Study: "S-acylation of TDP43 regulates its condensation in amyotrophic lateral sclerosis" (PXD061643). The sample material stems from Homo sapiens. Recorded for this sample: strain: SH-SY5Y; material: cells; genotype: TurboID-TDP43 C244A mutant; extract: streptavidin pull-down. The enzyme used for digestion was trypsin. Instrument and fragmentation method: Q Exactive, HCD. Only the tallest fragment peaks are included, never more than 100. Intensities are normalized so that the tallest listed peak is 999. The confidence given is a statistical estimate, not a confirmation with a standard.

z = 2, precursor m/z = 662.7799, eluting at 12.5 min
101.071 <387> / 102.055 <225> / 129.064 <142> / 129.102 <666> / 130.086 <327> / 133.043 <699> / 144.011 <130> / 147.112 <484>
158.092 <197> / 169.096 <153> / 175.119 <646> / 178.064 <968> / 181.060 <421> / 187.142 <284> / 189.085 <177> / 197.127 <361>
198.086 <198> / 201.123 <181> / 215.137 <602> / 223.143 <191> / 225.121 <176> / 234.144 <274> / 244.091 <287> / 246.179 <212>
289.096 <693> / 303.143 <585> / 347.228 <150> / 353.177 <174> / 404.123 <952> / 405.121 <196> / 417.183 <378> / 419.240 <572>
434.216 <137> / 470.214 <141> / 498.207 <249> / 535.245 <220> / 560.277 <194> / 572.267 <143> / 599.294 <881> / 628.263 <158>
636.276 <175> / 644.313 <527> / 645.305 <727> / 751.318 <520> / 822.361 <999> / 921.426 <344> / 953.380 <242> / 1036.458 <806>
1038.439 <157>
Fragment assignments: {"imm Q": 101.071, "imm E": 102.055, "y(1)-H2O": 129.102, "y(1)-NH3": 130.086, "a(1)": 133.043, "y(1)": 147.112, "y(2)": 246.179, "b(2)": 289.096, "b(3)": 404.123, "y(4)": 535.245, "y(6)": 751.318, "y(7)": 822.361, "y(8)": 921.426, "y(9)": 1036.458}
Sequence: C(cam)QDVASEC(cam)EVK [high, 99%]
Modifications: carbamidomethylation on C1 and carbamidomethylation on C8 | Formula: C51H85N15O22S2 | Monoisotopic mass: 1323.5435 Da | Precursor error: +1.3 ppm | Cleavages seen: 7 of 10 | Protein: Thioredoxin (TXN, P10599) | Location: 62-72 | Cleavage: one end was not made by the enzyme | Residues the ladder does not order: C1-Q2, S6-E7, C8-E9